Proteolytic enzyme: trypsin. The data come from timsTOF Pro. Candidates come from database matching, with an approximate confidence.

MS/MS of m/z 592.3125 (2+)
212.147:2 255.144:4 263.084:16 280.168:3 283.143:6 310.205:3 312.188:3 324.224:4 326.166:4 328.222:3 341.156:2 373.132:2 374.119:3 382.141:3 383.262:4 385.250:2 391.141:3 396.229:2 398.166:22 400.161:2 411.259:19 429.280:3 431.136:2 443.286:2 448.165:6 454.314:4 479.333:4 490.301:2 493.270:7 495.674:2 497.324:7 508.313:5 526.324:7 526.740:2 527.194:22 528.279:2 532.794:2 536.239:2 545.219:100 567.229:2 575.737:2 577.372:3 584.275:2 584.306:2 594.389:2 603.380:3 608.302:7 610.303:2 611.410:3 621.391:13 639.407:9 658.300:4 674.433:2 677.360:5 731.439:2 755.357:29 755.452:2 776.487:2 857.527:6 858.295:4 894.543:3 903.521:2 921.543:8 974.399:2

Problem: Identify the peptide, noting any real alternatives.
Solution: LLTTPLPGQDE (confident)

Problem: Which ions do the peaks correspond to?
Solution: 263.084 -> y2 | 328.222 -> b3 | 373.132 -> y3-H2O | 374.119 -> y3-NH3 | 391.141 -> y3 | 398.166 -> internal-PGQD | 411.259 -> b4-H2O | 431.136 -> y4-NH3 | 448.165 -> y4 | 508.313 -> b5-H2O | 526.324 -> b5 | 545.219 -> y5 | 608.302 -> internal-PLPGQD | 611.410 -> a6 | 621.391 -> b6-H2O | 639.407 -> b6 | 658.300 -> y6 | 755.357 -> y7 | 903.521 -> b9-H2O | 921.543 -> b9